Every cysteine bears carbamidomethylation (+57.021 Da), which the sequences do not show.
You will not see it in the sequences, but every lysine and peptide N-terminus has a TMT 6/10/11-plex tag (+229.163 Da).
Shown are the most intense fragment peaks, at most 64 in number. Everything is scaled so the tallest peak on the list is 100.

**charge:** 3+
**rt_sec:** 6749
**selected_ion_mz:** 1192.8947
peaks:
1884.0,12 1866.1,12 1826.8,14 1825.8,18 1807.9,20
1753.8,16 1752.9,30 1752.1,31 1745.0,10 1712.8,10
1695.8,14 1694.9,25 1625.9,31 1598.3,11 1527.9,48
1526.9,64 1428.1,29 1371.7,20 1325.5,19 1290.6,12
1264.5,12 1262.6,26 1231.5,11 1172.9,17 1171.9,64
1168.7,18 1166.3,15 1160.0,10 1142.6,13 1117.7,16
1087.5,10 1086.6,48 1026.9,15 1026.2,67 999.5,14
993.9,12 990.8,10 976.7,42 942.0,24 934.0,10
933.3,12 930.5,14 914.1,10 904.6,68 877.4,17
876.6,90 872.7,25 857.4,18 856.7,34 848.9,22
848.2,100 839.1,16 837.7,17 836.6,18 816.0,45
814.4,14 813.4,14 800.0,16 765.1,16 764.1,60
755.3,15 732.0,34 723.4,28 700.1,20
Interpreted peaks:
723.4,y(4)
836.6,y(5) +L
999.5,y(6) +Y
1086.6,y(7) +S
1526.9,y(11)
764.1,y(11)^2
1694.9,y(13) +PA
848.2,y(13)^2
1752.1,y(14) +G
876.6,y(14)^2
976.7,y(16)^2 +SI
1262.6,b(9)
732.0,b(11)^2 +EA
1625.9,b(12) +Y
813.4,b(12)^2
1712.8,b(13) +S
856.7,b(13)^2
1825.8,b(14) +I
942.0,b(15)^2 +G
990.8,b(16)^2 +P
1026.2,b(17)^2 +A
1428.1,b(24)^2
904.6,b(14)-H2O^2
1087.5,y(7) iso1
1527.9,y(11) iso1
1695.8,y(13) iso1
1752.9,y(14) iso1
1826.8,b(14) iso1
Best hit: NSM[Oxidation]HVDM[Oxidation]ADEAYSIGPAPSQQSYLSMEK - 99%
Error: -0.0 ppm | Intensity explained: 62% | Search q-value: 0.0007 | Protein match: Methylcrotonoyl-CoA carboxylase subunit alpha, mitochondrial (MCCC1, Q96RQ3) | Location: 85-112 | Observed mass: 3575.662 Da

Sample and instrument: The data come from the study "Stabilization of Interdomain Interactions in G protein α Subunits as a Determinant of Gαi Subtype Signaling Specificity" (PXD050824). organism=Homo sapiens. Cleavage enzyme: trypsin. Instrument: Orbitrap Fusion; fragmentation: CID. Low-resolution MS/MS; allow 0.5 m/z on fragment masses.